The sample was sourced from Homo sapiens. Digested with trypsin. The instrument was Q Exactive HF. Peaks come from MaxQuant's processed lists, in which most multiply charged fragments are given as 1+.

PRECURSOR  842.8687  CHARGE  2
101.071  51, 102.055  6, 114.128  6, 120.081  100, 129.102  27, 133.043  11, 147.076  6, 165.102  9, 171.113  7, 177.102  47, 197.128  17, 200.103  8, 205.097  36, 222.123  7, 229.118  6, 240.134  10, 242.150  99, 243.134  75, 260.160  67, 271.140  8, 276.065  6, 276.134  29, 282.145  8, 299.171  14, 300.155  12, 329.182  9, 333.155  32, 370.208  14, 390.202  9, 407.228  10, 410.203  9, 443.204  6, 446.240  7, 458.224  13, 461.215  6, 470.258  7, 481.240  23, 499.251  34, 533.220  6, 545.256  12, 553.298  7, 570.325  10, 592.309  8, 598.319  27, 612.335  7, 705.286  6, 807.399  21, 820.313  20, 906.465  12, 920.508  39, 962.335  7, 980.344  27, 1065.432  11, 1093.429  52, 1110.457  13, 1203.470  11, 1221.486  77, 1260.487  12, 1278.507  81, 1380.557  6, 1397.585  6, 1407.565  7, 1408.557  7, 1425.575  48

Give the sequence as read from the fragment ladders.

For the precursor at m/z 842.8687 in charge state 2+, the neutral mass is 1683.723 Da.

Take water plus a proton (19.018) as the start and read the y series from the C-terminus:
y2 260.160: +241.142 = possibly L/I + Q
y3 407.228: +147.068 = F
y5 592.309: +185.081 = possibly A + N, or G + Q
Taking the last y ion from MH+ leaves 1092.42 = a gap that this step does not resolve

Start at 1.007 (a proton) and follow the b series from the N-terminus:
b ion 329.182: +328.175 = a gap that this step does not resolve
b ion 458.224: +129.042 = E
b ion 545.256: +87.032 = S
b ion 705.286: +160.030 = C(+57.02)
b ion 820.313: +115.027 = D
b ion 980.344: +160.031 = C(+57.02)
b ion 1093.429: +113.085 = L/I
b ion 1221.486: +128.057 = Q
b ion 1278.507: +57.021 = G
b ion 1425.575: +147.068 = F
Last b -> MH+ - H2O (whole peptide): 241.14 = possibly L/I + Q

Result: [gap 328.175]ESC(+57.02)DC(+57.02)LQGF[gap 241.142], incomplete where a mass is shown. Each L may be isoleucine.

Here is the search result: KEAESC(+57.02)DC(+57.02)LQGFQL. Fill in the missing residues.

KEA weighs 328.175, for the gap of 328.175.
QL weighs 241.143, for the gap of 241.142.
The whole peptide comes to 1683.723 Da, against 1683.723 measured.

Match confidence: 0.99
Peak identities: y2 260.160 | y3 407.228 | y5 592.309 | b3 329.182 | b4 458.224 | b5 545.256 | b6 705.286 | b7 820.313 | b8 980.344 | b9 1093.429 | b10 1221.486 | b11 1278.507 | b12 1425.575 | y2-H2O 242.150 | y2-NH3 243.134 | y3-NH3 390.202 | y4-H2O 446.240 | b2-H2O 240.134 | b8-H2O 962.335 | b10-H2O 1203.470 | b11-H2O 1260.487 | b12-H2O 1407.565 | b12-NH3 1408.557 | a9 1065.432 | a12 1397.585 | int(GF-CO) 177.102 | int(GF) 205.097 | int(C(+57.02)D) 276.065 | int(FQ) 276.134 | int(LQG) 299.171 | int(QGF) 333.155 | int(QGFQ) 461.215 | imm. Q 101.071 | imm. E 102.055 | imm. F 120.081 | imm. C(cam) 133.043